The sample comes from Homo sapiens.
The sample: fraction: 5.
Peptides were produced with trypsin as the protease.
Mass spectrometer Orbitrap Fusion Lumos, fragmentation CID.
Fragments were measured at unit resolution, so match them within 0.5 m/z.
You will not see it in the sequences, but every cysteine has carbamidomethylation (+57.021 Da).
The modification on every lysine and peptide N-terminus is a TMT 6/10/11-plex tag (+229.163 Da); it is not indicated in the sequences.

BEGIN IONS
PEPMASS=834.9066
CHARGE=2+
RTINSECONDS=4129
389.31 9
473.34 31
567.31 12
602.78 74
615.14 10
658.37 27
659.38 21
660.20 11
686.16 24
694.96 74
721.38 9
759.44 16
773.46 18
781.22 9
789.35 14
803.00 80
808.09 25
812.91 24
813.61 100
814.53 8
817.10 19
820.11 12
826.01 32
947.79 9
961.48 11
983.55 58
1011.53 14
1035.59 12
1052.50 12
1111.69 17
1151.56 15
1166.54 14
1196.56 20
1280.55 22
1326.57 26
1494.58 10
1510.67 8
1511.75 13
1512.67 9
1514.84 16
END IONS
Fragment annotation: y3 = 389.31; b4 = 721.38; y6-H2O = 759.44; p-H2O++ = 826.01; y9 = 1035.59; b7 = 1052.50; b8 = 1151.56; y10 = 1166.54; b9 = 1280.55; y11 = 1326.57; b11 = 1494.58
Proposed peptide: LCMSGNCVETLR (probable, 90%)
Mass error: -0.6 ppm | Matched intensity: 19% | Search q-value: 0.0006 | From protein: PH domain leucine-rich repeat-containing protein phosphatase 1 (PHLPP1, O60346) | Protein's organism: Homo sapiens | Observed mass: 1667.799 Da | Order not shown by the fragments: G5-C7, T10-L11